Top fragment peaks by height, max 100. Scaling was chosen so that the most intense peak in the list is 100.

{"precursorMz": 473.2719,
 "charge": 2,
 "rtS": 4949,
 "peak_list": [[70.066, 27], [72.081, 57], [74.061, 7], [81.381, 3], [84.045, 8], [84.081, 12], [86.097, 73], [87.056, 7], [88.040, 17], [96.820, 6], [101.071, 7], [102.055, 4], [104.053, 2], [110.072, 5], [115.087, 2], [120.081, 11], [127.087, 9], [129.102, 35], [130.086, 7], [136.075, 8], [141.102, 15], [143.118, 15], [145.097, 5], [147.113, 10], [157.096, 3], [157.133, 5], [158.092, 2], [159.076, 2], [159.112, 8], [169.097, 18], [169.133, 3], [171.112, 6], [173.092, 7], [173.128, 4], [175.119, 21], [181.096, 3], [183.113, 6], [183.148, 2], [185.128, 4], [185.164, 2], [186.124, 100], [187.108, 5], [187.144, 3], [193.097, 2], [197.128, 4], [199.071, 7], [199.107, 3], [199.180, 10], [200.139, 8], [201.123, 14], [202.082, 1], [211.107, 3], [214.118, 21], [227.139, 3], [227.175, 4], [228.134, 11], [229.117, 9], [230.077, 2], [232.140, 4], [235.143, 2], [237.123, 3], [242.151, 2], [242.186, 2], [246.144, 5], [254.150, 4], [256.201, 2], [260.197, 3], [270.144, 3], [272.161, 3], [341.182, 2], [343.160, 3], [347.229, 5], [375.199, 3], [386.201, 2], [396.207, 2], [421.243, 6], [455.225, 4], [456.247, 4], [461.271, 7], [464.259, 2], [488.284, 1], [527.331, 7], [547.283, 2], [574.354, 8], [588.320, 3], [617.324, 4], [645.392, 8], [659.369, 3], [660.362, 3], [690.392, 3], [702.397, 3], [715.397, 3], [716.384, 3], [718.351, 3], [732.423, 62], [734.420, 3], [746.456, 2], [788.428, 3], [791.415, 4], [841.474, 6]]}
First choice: NVSALNSLK
Probability: 0.99
Modified residues: none
Monoisotopic mass: 944.5291 Da
Mass error: +0.2 ppm
Matched intensity: 60%
Bond coverage: 7 of 8
Specificity: one end was not made by the enzyme
Annotation: a(2) (186.12), imm(L/I) (86.10), y(7) (732.42), imm(V) (72.08), y(1)-H2O (129.10), b(2) (214.12), int. VS-H2O (169.10), int. SL (201.12), imm(K-NH3) (84.08), int. LN (228.13), y(1) (147.11), int. LN-CO (200.14), y(6) (645.39), y(5) (574.35), int. VS-CO (159.11), a(1) (87.06), y(1)-NH3 (130.09), y(4) (461.27), int. SL-H2O (183.11), int. AL-CO (157.13), y(3) (347.23), int. VS (187.11), int. AL (185.13), int. SL-CO (173.13), int. SAL-H2O (254.15), int. SAL (272.16), y(7)-NH3 (715.40), y(2) (260.20), y(2)-H2O (242.19), int. SALN (386.20), int. SA (159.08), int. NS (202.08)

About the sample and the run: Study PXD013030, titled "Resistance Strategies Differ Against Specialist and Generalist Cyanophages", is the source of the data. Sample conditions: organism: Synechococcus; treatment: cyanophage infection. Proteins were subjected to digestion with trypsin. Mass spectrometer: Q Exactive. Fragmentation method: HCD.